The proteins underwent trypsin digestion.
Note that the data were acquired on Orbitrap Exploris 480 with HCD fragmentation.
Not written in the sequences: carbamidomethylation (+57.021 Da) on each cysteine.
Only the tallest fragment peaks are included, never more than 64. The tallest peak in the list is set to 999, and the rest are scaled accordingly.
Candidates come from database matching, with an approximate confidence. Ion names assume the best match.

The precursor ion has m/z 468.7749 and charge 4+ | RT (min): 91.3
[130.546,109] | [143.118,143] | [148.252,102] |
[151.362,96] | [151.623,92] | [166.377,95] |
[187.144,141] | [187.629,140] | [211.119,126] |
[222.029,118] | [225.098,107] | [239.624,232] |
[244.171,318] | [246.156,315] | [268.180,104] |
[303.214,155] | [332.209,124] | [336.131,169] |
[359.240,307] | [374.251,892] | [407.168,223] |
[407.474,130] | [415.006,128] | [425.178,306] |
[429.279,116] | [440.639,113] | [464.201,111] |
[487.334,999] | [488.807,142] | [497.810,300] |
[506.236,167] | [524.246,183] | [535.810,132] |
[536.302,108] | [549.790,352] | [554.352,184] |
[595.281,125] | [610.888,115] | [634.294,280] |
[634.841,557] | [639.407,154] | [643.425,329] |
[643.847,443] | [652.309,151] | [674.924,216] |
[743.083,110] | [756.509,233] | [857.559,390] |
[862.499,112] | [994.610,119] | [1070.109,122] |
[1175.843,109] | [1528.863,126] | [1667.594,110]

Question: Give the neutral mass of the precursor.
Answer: 1871.070 Da, from (m/z − 1.00728) × 4.

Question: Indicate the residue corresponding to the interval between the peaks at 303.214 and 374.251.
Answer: The distance between the peaks is 71.037, which fits the residue mass of alanine (A), 71.037.

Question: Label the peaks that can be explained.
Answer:
y2 +RK 303.214
y3 +A 374.251
y3²⁺ 187.629
y4 +L 487.334
y4²⁺ 244.171
y6 +GV 643.425
y7 +L 756.509
y8 +T 857.559
y8²⁺ 429.279
y9 +H 994.610
y9²⁺ 497.810
y9³⁺ 332.209
y10²⁺ +L 554.352
y11²⁺ +L 610.888
y12²⁺ +G 639.407
y13²⁺ +A 674.924
b4 425.178
b5 +V 524.246
b6 +A 595.281
b7 +G 652.309
b13²⁺ 643.847
y9-H2O²⁺ 488.807
b3-H2O 336.131
b4-H2O 407.168
b5-H2O 506.236
b7-H2O 634.294
b11-H2O²⁺ 549.790
b13-H2O²⁺ 634.841
internal-SH 225.098

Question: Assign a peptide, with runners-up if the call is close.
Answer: ESHAVAGLLHTLGVLARK, probability 99%

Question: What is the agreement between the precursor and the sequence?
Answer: With a calculated m/z of 468.7758, the error comes to -1.9 ppm.

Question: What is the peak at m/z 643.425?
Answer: m/z 643.425 is labelled y6, which refers to the last 6 residues (GVLARK), charge 1+.